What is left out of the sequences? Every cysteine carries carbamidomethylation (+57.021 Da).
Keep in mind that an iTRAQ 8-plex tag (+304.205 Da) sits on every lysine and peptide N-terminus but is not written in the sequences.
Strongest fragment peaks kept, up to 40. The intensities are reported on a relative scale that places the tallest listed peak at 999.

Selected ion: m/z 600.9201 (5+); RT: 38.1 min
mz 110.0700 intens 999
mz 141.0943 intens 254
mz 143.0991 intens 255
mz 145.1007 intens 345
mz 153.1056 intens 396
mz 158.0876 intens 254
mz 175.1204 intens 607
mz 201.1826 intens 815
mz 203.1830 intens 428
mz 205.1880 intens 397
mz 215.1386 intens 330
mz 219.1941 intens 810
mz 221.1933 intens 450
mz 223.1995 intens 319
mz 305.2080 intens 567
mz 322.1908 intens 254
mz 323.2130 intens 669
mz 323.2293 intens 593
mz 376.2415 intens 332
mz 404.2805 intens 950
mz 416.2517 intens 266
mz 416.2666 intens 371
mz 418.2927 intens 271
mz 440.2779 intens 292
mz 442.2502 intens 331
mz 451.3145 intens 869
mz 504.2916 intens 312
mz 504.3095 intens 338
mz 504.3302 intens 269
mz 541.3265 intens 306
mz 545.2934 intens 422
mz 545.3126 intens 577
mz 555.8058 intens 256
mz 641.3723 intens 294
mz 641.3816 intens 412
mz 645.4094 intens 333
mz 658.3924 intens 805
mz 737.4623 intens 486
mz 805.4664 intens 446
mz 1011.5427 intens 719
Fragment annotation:
ion	m/z
y1	451.3145
b2	504.3095
b3	641.3723
b5(2+)	442.2502
b6	1011.5427
b7(2+)	555.8058
immonium H	110.0700
Peptide: AQHLEQVLLQQQTHFGTNGDK (0.90)
Modifications: only the fixed ones; Chemical formula: C117[13C]14H210N38[15N]2O40; Calculated mass: 2999.6038 Da; Error: -13.2 ppm; Explained intensity: 21%; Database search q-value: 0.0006; Protein: Lactotransferrin (LTF, A0ABI7ZHK1); Measured neutral mass: 2999.564 Da

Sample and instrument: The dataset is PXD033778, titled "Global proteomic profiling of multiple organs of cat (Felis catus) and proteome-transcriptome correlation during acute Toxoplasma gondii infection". The biological source of the sample is Felis catus. For digestion, trypsin was used. Note that the instrument was TripleTOF 5600.